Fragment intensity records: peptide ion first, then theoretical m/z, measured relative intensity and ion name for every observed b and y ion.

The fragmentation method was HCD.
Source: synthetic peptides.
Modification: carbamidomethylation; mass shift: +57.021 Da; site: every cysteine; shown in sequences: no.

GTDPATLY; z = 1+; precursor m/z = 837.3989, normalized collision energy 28
BEGIN PEAKS
'182.0812','4' [y1];
'274.1034','3' [b3];
'371.1561','9' [b4];
'396.2129','4' [y3];
'442.1932','21' [b5];
'543.2409','55' [b6];
'564.3028','53' [y5];
'656.3250','100' [b7]
END PEAKS

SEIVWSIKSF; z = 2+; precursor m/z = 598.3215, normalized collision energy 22
BEGIN PEAKS
'166.0863','15' [y1];
'217.0819','56' [b2];
'253.1183','38' [y2];
'330.1660','82' [b3];
'381.2133','23' [y3];
'384.2080','3' [y6^2];
'429.2344','50' [b4];
'433.7422','4' [y7^2];
'472.2660','1' [b8^2];
'490.2842','13' [y8^2];
'494.2973','12' [y4];
'515.7820','5' [b9^2];
'554.8055','1' [y9^2];
'581.3293','47' [y5];
'615.3137','16' [b5];
'702.3457','6' [b6];
'767.4086','100' [y6];
'815.4298','7' [b7];
'866.4771','51' [y7];
'943.5247','5' [b8];
'979.5612','21' [y8];
'1030.5568','10' [b9];
'1108.6038','1' [y9]
END PEAKS

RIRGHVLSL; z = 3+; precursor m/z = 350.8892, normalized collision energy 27
BEGIN PEAKS
'110.0706','3' [imm H];
'132.1019','36' [y1];
'219.1339','34' [y2];
'242.1611','2' [b4^2];
'310.6906','78' [b5^2];
'360.2248','100' [b6^2];
'416.7668','56' [b7^2];
'426.2935','1' [b3];
'460.2829','41' [b8^2];
'483.3150','2' [b4];
'620.3740','7' [b5];
'719.4423','4' [b6];
'919.5585','1' [b8]
END PEAKS

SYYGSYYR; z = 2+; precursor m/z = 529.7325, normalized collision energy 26
BEGIN PEAKS
'175.1190','5' [y1];
'251.1026','29' [b2];
'338.1823','2' [y2];
'404.6848','12' [y6^2];
'414.1660','3' [b3];
'471.1874','1' [b4];
'486.2165','2' [y7^2];
'501.2456','4' [y3];
'588.2776','9' [y4];
'645.2991','54' [y5];
'808.3624','100' [y6];
'971.4258','1' [y7]
END PEAKS

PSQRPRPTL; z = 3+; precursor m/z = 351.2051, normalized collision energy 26
BEGIN PEAKS
'132.1019','1' [y1];
'185.0921','1' [b2];
'233.1496','1' [y2];
'235.1295','1' [b4^2];
'330.2024','1' [y3];
'361.7065','1' [b6^2];
'370.2323','1' [y6^2];
'434.2616','8' [y7^2];
'460.7567','2' [b8^2];
'477.7776','100' [y8^2];
'583.3562','5' [y5]
END PEAKS

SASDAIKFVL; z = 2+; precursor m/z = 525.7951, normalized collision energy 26
BEGIN PEAKS
'132.1019','74' [y1];
'159.0764','85' [b2];
'231.1703','15' [y2];
'246.1084','15' [b3];
'337.1794','2' [b7^2];
'345.7311','1' [y6^2];
'361.1354','11' [b4];
'378.2387','5' [y3];
'410.7136','6' [b8^2];
'432.1725','18' [b5];
'446.7606','22' [y8^2];
'460.2478','2' [b9^2];
'506.3337','36' [y4];
'545.2566','20' [b6];
'619.4178','35' [y5];
'673.3515','16' [b7];
'690.4549','33' [y6];
'805.4818','29' [y7];
'820.4199','100' [b8];
'892.5139','91' [y8];
'919.4883','79' [b9];
'963.5510','3' [y9]
END PEAKS

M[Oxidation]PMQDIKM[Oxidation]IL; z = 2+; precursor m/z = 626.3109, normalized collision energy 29
BEGIN PEAKS
'132.1019','31' [y1];
'245.0954','26' [b2];
'245.1860','42' [y2];
'376.1359','29' [b3];
'392.2214','23' [y3];
'520.3163','30' [y4];
'552.7932','25' [y9^2];
'619.2214','19' [b5];
'633.4004','17' [y5];
'732.3055','41' [b6];
'748.4274','17' [y6];
'860.4005','100' [b7];
'876.4859','24' [y7]
END PEAKS

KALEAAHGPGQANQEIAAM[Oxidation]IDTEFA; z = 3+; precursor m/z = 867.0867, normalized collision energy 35
BEGIN PEAKS
'200.1394','12' [b2];
'237.1234','100' [y2];
'313.2234','9' [b3];
'530.7803','13' [b11^2];
'566.2989','12' [b12^2];
'623.3204','17' [b13^2];
'687.3497','26' [b14^2];
'721.3992','28' [b7];
'751.8710','93' [b15^2];
'778.4206','22' [b8];
'808.4130','47' [b16^2];
'843.9315','54' [b17^2];
'879.4501','55' [b18^2];
'952.9678','28' [b19^2];
'1060.5535','8' [b11];
'1067.0233','10' [b21^2];
'1131.5906','8' [b12];
'1245.6334','11' [b13]
END PEAKS